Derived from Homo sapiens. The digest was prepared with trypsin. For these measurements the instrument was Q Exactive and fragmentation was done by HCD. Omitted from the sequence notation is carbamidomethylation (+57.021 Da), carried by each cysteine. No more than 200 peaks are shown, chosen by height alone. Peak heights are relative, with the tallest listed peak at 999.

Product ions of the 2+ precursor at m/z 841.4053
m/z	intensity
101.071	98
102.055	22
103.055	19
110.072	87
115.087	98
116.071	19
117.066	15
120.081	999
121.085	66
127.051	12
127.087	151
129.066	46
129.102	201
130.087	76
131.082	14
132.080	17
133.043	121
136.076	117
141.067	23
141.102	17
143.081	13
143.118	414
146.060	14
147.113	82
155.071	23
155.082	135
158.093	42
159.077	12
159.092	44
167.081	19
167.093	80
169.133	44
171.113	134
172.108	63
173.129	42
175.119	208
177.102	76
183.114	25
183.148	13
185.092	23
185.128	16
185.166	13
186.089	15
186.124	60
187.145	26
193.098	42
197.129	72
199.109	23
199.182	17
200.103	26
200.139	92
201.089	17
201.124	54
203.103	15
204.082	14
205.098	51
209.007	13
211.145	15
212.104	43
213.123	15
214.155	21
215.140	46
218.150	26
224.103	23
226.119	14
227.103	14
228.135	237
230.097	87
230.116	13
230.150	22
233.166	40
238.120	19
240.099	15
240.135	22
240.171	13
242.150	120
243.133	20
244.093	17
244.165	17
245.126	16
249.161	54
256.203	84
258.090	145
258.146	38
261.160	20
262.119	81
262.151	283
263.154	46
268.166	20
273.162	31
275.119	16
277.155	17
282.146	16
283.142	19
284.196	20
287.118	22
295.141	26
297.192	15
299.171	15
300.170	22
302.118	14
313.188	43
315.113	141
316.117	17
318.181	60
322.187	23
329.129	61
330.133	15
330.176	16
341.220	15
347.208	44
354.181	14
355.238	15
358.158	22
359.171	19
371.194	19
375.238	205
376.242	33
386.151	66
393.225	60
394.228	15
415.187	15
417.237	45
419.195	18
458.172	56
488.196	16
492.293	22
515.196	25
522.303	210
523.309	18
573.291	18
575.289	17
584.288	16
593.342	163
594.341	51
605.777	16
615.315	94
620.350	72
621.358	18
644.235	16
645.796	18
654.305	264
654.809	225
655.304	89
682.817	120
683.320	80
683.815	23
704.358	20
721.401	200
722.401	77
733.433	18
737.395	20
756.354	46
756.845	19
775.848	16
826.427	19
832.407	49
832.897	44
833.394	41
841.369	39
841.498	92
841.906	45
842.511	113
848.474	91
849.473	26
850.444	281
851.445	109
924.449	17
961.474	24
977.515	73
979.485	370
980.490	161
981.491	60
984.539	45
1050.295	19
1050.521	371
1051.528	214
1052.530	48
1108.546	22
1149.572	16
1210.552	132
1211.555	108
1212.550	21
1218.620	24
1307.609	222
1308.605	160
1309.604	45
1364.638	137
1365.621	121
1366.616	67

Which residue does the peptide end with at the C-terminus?
The residue is arginine (R).

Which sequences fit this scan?
LGFGPCAEEQAFLSR
Confidence in the match: 0.99

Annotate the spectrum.
175.119 [y1 +R]; 262.151 [y2 +S]; 375.238 [y3 +L]; 522.303 [y4 +F]; 593.342 [y5 +A]; 721.401 [y6 +Q]; 850.444 [y7 +E]; 979.485 [y8 +E]; 1050.521 [y9 +A]; 1210.552 [y10 +C]; 605.777 [y10++]; 1307.609 [y11 +P]; 654.305 [y11++]; 1364.638 [y12 +G]; 682.817 [y12++]; 756.354 [y13++ +F]; 171.113 [b2 +LG]; 318.181 [b3 +F]; 158.093 [y1-NH3]; 245.126 [y2-NH3]; 961.474 [y8-H2O]; 645.796 [y11-NH3++]; 300.170 [b3-H2O]; 143.118 [a2]; 832.407 [precursor-H2O++]; 832.897 [precursor-NH3++]; 127.087 [int GP-CO]; 155.082 [int GP]; 172.108 [int QA-CO]; 173.129 [int LS-CO]; 177.102 [int GF-CO]; 183.114 [int LS-H2O]; 200.103 [int QA]; 201.089 [int AE]; 201.124 [int LS]; 205.098 [int GF]; 230.097 [int PC-CO]; 233.166 [int FL-CO]; 258.090 [int PC]; 261.160 [int FL]; 262.119 [int GFG]; 315.113 [int GPC]; 329.129 [int PCA]; 330.133 [int AEE]; 359.171 [int GFGP]; 386.151 [int GPCA]; 458.172 [int PCAE]; 101.071 [immonium Q]; 102.055 [immonium E]; 120.081 [immonium F]; 133.043 [immonium C(cam)]; 121.085 [immonium F isotope]; 263.154 [y2 isotope]; 316.117 [int GPC isotope]; 376.242 [y3 isotope]; 523.309 [y4 isotope]; 594.341 [y5 isotope]; 654.809 [y11++ isotope]; 683.320 [y12++ isotope]; 683.815 [y12++ 2nd isotope]; 722.401 [y6 isotope]; 833.394 [precursor-NH3++ isotope]; 851.445 [y7 isotope]; 980.490 [y8 isotope]; 981.491 [y8 2nd isotope]; 1051.528 [y9 isotope]; 1052.530 [y9 2nd isotope]; 1211.555 [y10 isotope]; 1212.550 [y10 2nd isotope]; 1308.605 [y11 isotope]; 1309.604 [y11 2nd isotope]

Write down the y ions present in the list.
y1, y2, y3, y4, y5, y6, y7, y8, y9, y10, y11, y12 and y13.

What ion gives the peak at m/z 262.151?
That peak, m/z 262.151, is y2: the last 2 residues (SR), charge 1+.